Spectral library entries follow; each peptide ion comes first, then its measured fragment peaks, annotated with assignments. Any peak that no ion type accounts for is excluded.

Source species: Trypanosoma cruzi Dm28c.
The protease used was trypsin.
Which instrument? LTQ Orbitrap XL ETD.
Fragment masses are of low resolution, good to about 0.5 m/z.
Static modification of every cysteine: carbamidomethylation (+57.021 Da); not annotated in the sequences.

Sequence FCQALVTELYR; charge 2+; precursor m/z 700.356
308.15:22 (b(2)+), 338.24:11 (y(2)+), 436.31:10 (b(3)+), 451.36:25 (y(3)+), 507.26:21 (b(4)+), 537.89:8 (y(9)-H2O++),
580.33:27 (y(4)+), 581.35:8 (y(4)+ iso1), 592.38:14 (a(5)+), 603.37:12 (b(5)-NH3+), 620.41:20 (b(5)+), 621.49:8 (b(5)+ iso1),
627.04:12 (y(10)++), 719.43:18 (b(6)+), 780.52:100 (y(6)+), 781.50:32 (y(6)+ iso1), 820.35:9 (b(7)+), 893.56:61 (y(7)+),
894.60:19 (y(7)+ iso1), 964.58:54 (y(8)+), 965.70:11 (y(8)+ iso1), 1062.66:8 (b(9)+), 1075.60:7 (y(9)-NH3+), 1092.68:47 (y(9)+),
1093.65:24 (y(9)+ iso1)
Reliability: very high, 99%